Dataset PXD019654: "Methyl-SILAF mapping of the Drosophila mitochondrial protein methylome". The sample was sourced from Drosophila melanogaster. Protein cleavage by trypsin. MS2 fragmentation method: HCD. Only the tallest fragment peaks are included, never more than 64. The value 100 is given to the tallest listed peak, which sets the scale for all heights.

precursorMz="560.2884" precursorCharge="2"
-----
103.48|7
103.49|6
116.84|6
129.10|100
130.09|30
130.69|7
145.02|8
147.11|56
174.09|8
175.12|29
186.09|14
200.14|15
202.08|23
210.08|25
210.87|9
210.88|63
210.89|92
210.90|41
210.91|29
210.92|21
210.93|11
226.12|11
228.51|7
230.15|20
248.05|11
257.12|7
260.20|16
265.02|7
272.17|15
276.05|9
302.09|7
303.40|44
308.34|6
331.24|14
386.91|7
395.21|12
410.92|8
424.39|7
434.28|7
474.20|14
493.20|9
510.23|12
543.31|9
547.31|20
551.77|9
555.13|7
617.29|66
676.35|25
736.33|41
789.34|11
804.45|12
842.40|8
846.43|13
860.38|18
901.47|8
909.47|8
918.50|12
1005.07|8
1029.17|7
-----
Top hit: NSNKESEALK
Match probability: 99%
Runners-up: n/a
Chemical formula: C45H78N14O19
Calculated mass: 1118.5568 Da
Mass error: +4.9 ppm
Share of listed intensity explained: 32%
Bond coverage: 7 of 9
Protein match: Probable cytochrome P450 12a4, mitochondrial (Cyp12a4, Q9VE00)
Taxon: Drosophila melanogaster
Measured neutral mass: 1118.562 Da
Order taken from the database: N1-S2, S6-E7
Peak identities:
-----
103.48|7 <none>
103.49|6 <none>
116.84|6 <none>
129.10|100 <y1-H2O>
130.09|30 <y1-NH3>
130.69|7 <none>
145.02|8 <none>
147.11|56 <y1>
174.09|8 <a2>
175.12|29 <none>
186.09|14 <none>
200.14|15 <none>
202.08|23 <b2>
210.08|25 <none>
210.87|9 <none>
210.88|63 <none>
210.89|92 <none>
210.90|41 <none>
210.91|29 <none>
210.92|21 <none>
210.93|11 <none>
226.12|11 <none>
228.51|7 <none>
230.15|20 <none>
248.05|11 <none>
257.12|7 <none>
260.20|16 <y2>
265.02|7 <none>
272.17|15 <none>
276.05|9 <none>
302.09|7 <none>
303.40|44 <none>
308.34|6 <none>
331.24|14 <y3>
386.91|7 <none>
395.21|12 <none>
410.92|8 <none>
424.39|7 <none>
434.28|7 <none>
474.20|14 <none>
493.20|9 <none>
510.23|12 <none>
543.31|9 <none>
547.31|20 <y5>
551.77|9 <p-NH3++>
555.13|7 <none>
617.29|66 <none>
676.35|25 <y6>
736.33|41 <none>
789.34|11 <b7>
804.45|12 <y7>
842.40|8 <none>
846.43|13 <none>
860.38|18 <b8>
901.47|8 <y8-NH3>
909.47|8 <none>
918.50|12 <y8>
1005.07|8 <none>
1029.17|7 <none>
-----